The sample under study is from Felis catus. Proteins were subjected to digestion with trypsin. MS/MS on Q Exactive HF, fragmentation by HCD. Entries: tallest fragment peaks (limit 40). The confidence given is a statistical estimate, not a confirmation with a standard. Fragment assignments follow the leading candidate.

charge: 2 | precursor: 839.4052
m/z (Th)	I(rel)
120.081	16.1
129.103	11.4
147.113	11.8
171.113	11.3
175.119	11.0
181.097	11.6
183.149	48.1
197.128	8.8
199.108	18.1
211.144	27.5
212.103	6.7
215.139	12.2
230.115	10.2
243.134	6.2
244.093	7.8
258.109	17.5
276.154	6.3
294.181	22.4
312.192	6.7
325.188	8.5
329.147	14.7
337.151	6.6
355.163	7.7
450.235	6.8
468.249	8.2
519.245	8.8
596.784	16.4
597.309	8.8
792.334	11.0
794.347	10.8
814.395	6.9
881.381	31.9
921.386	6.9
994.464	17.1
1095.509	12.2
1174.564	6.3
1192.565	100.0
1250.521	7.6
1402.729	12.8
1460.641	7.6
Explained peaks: 175.119 [y1], 794.347 [y7], 881.381 [y8], 994.464 [y9], 1095.509 [y10], 1192.565 [y11], 596.784 [y11^2], 1174.564 [y11-H2O], 258.109 [b3-H2O], 355.163 [b4-H2O], 468.249 [b5-H2O], 171.113 [internal TP-CO], 181.097 [internal TP-H2O], 183.149 [internal PL-CO], 197.128 [internal TI-H2O], 199.108 [internal TP], 211.144 [internal PL], 215.139 [internal TI], 244.093 [internal EN], 294.181 [internal TPL-H2O], 312.192 [internal TPL]
Suggested sequence: SSTPLPTISSSAENMR
Conf.: very likely
Modifications: none; Elemental formula: C68H116N20O27S; Monoisotopic mass: 1676.8039 Da; Precursor error: -4.8 ppm; Matched intensity: 70%; Backbone bonds with an ion: 6 of 15; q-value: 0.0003; Protein: Thymopoietin (TMPO, A0ABI7Z603); Protein's organism: Felis catus